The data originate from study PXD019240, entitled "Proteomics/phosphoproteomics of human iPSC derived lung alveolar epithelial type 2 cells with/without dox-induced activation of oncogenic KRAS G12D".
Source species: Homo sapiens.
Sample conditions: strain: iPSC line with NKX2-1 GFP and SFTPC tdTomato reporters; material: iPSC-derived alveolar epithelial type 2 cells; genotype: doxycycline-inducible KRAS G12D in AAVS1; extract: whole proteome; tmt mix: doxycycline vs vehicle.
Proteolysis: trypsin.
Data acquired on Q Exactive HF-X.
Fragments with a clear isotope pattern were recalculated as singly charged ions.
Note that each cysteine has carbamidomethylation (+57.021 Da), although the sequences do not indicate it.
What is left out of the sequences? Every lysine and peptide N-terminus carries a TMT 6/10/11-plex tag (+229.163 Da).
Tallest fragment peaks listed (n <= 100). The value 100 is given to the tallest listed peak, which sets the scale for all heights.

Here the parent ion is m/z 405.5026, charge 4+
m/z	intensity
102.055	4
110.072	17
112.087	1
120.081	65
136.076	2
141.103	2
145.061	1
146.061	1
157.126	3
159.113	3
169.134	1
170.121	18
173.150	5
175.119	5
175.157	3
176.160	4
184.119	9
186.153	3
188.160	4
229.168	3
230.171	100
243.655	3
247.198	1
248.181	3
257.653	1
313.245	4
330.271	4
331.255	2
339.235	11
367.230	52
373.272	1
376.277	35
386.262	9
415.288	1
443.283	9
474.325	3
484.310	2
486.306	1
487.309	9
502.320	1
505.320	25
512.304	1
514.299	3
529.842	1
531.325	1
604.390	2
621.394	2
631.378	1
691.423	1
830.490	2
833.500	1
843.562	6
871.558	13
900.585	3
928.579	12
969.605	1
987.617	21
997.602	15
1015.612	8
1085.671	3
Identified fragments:
102.055 immonium E
110.072 immonium H
120.081 immonium F
145.061 int(GS)
184.119 b1++
230.171 tag ion
257.653 b2++
339.235 a1
367.230 b1
376.277 y1
415.288 int(KG)
484.310 int(KGS-H2O)
486.306 a2
487.309 y2-H2O
502.320 int(KGS)
505.320 y2
514.299 b2
604.390 y3
691.423 y4
843.562 a3
871.558 b3
900.585 a4
928.579 b4
987.617 a5
997.602 b5-H2O
1015.612 b5
Top hit: HFKGSVEK, almost certain
Formula: C66[13C]12H126N15[15N]3O18
Calculated monoisotopic mass: 1617.9811 Da
Mass error: +0.1 ppm
Backbone bonds with an ion: 7 of 7
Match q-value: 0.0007
Measured neutral mass: 1617.981 Da
Order not fixed by the main ion series: none